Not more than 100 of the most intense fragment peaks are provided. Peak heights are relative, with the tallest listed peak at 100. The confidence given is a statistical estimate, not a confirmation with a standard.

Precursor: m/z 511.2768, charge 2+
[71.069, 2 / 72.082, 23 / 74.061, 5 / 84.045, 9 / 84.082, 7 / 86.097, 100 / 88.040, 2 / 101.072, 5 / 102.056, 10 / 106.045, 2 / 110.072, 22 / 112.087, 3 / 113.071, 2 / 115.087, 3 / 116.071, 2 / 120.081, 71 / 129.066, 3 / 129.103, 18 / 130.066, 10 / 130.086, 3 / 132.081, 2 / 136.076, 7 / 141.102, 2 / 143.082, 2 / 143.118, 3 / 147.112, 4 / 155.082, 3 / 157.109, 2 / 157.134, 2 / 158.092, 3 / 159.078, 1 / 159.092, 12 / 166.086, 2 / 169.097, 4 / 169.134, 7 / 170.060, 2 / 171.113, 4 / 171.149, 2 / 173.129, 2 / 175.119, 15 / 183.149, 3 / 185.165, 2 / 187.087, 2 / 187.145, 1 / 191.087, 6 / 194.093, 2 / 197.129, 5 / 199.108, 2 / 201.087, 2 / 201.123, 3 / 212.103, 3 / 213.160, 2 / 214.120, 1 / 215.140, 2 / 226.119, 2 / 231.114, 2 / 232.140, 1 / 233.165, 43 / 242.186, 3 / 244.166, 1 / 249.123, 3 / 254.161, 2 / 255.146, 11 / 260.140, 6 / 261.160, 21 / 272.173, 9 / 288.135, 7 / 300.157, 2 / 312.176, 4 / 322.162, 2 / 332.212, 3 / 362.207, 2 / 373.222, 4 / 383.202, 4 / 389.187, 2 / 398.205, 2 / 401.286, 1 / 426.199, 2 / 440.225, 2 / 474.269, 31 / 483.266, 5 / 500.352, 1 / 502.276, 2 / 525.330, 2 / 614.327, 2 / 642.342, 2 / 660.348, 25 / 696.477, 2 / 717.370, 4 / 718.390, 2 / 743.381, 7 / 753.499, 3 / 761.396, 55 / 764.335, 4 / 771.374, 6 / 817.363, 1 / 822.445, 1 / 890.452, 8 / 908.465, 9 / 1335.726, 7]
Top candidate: LFTWTTPR
Certainty: confident
Also possible: none found
Modified residues: none | Elemental formula: C49H72N12O12 | Backbone bonds with an ion: 7 of 7 | Protein's organism: Streptomyces rimosus | Neutral mass: 1020.539 Da | Stretches of unproven order: none
Peak assignments: immonium T = 74.061 | immonium L/I = 86.097 | immonium R-NH3 = 112.087 | immonium F = 120.081 | y1-H2O = 157.109 | y1-NH3 = 158.092 | immonium W = 159.092 | int(TP-CO) = 171.113 | y1 = 175.119 | int(TP) = 199.108 | int(FT-H2O) = 231.114 | a2 = 233.165 | int(FT) = 249.123 | y2-H2O = 254.161 | y2-NH3 = 255.146 | int(TW-CO) = 260.140 | b2 = 261.160 | y2 = 272.173 | int(TW) = 288.135 | int(TTP) = 300.157 | y5-NH3^2+ = 322.162 | b3 = 362.207 | y3 = 373.222 | y4 = 474.269 | parent-H2O^2+ = 502.276 | y5-H2O = 642.342 | y5 = 660.348 | y6-H2O = 743.381 | y6 = 761.396 | y7-H2O = 890.452 | y7 = 908.465

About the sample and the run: Species: Streptomyces rimosus subsp. rimosus. Sample details: material: cells. The proteins had been digested by trypsin. Analysis was carried out on Q Exactive HF. Fragments with a clear isotope pattern were recalculated as singly charged ions.